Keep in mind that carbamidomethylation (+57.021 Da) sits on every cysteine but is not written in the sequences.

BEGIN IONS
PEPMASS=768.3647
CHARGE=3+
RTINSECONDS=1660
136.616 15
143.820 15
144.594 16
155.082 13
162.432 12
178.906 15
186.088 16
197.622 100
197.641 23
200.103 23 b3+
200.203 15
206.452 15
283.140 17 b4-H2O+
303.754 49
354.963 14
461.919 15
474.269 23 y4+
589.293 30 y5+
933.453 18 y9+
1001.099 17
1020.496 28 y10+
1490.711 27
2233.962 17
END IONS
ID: GAATAGQQEPDKESGTSVDEVAR - uncertain
Observed mass: 2302.072 Da

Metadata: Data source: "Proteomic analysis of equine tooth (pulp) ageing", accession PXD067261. Taxon: Equus caballus. Label-free proteomics of horse cheek tooth dental pulp to characterise protein changes with ageing and dental disease. Teeth came from mature adult, old healthy and diseased (apical infection) horses, with old healthy teeth as age-matched controls for disease. The sample: material: dental pulp of cheek tooth; extract: guanidine hydrochloride extract. The digestion used trypsin. MS used: Q Exactive HF.